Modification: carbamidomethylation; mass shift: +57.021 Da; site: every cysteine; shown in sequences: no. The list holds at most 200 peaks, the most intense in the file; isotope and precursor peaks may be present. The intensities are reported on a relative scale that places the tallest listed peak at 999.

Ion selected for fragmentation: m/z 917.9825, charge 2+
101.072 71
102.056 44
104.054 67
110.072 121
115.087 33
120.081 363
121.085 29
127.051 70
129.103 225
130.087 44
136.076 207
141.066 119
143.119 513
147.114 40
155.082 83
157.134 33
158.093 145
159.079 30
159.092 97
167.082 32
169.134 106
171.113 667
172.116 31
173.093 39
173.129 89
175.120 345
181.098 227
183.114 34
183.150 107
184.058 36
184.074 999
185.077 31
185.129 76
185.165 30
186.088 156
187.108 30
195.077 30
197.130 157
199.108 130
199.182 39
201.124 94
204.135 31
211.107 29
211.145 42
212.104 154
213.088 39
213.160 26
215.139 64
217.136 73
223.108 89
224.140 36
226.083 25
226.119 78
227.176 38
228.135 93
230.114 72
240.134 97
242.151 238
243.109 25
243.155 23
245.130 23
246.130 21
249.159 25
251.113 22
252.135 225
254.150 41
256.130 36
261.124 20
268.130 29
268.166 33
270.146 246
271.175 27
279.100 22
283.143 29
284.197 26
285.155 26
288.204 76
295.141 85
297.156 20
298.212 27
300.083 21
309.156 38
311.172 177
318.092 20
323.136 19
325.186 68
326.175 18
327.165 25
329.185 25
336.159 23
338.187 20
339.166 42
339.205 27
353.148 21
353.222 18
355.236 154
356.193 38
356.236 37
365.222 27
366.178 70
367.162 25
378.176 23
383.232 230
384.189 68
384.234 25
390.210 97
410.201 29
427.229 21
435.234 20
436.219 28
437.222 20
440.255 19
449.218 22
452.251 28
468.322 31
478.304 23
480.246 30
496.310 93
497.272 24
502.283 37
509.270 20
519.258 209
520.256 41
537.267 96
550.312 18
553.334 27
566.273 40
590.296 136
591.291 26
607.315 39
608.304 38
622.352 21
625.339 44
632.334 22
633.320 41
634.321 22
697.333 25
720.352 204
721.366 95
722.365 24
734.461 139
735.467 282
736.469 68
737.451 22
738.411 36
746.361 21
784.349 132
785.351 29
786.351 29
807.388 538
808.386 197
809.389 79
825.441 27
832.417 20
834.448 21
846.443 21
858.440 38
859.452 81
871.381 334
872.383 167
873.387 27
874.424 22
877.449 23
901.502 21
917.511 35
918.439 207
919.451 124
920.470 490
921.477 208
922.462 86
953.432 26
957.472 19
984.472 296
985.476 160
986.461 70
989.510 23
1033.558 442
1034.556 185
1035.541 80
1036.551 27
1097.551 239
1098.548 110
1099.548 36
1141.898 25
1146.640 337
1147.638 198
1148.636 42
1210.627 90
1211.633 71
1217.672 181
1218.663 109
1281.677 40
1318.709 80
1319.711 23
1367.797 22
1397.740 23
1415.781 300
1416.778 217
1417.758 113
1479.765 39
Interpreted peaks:
mz,ion
104.05,imm. M
143.12,a2
158.09,y1-NH3
171.11,b2
172.12,b2 M+1
175.12,y1
224.14,b3-H2O
242.15,b3
243.16,b3 M+1
252.14,internal PTA-H2O
270.15,internal PTA
271.18,y2-NH3
288.20,y2
298.21,internal ALL
338.19,b4-H2O
339.17,b4-NH3
356.19,b4
383.23,internal PTAL
384.19,internal ANPT
384.23,internal PTAL M+1
435.23,b5-H2O
436.22,b5-NH3
496.31,internal PTALL
502.28,y4-CH4SO
537.27,b6-NH3
566.27,y4
607.32,b7-H2O
608.30,b7-NH3
625.34,b7
632.33,y11-H2O^2+
633.32,y5-CH4SO
634.32,y5-CH4SO M+1
697.33,y5
720.35,y6-CH4SO
738.41,b8
784.35,y6
785.35,y6 M+1
786.35,y6 M+2
807.39,y7-CH4SO
808.39,y7-CH4SO M+1
809.39,y7-CH4SO M+2
871.38,y7
872.38,y7 M+1
873.39,y7 M+2
920.47,y8-CH4SO
921.48,y8-CH4SO M+1
984.47,y8
985.48,y8 M+1
1033.56,y9-CH4SO
1034.56,y9-CH4SO M+1
1097.55,y9
1098.55,y9 M+1
1099.55,y9 M+2
1146.64,y10-CH4SO
1147.64,y10-CH4SO M+1
1148.64,y10-CH4SO M+2
1210.63,y10
1211.63,y10 M+1
1217.67,y11-CH4SO
1281.68,y11
1415.78,y13-CH4SO
1416.78,y13-CH4SO M+1
1479.77,y13
Match: GLANPTALLLSSMM[Oxidation]MLR 0.50 or GLANPTALLLSSMMM[Oxidation]LR 0.35 or GLANPTALLLSSM[Oxidation]MMLR 0.10
Taxon: Neurospora crassa | Measured neutral mass: 1833.950 Da

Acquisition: The biological source of the sample is Neurospora crassa. Experimental condition: strain: FGSC 2489; genotype: wild type; medium: Vogel's salts, pre-grown on 2% sucrose; treatment: D-xylose; dose: 2 mM; time: 2 minute. Proteolytic enzyme: trypsin. Instrument | Q Exactive.